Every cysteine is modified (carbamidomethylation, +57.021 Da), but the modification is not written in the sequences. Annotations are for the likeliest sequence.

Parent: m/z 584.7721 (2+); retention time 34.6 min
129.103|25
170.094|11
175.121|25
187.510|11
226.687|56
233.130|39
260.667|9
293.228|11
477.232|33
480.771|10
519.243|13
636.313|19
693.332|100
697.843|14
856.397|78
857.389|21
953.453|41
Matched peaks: 175.121: y1, 477.232: y8++, 519.243: y9-NH3++, 636.313: y5, 693.332: y6, 856.397: y7, 953.453: y8
Ranking:
1. GGTPYGGQFER: 99%
Chemical formula: C51H73N15O17 | Precursor mass error: -1.1 ppm | Intensity explained: 60% | Bond coverage: 5 of 10 | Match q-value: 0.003 | Protein: Nucleolar RNA helicase 2 (DDX21, Q9NR30) | Measured neutral mass: 1167.530 Da | Peptide ends: one end was not made by the enzyme | Residues whose order the peaks leave open: G1-T3, G7-E10

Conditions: Derived from Homo sapiens. The study asks how G-quadruplex structures in core promoter DNA influence transcription by identifying nuclear proteins that bind a biotin-labeled G4-forming core promoter DNA. Pull-downs with HEK293T nuclear extract were done with or without the G4-stabilizing ligand TMPyP4 (20 µM). Proteins were subjected to digestion with trypsin. Data were collected with HCD fragmentation on Orbitrap Exploris 480.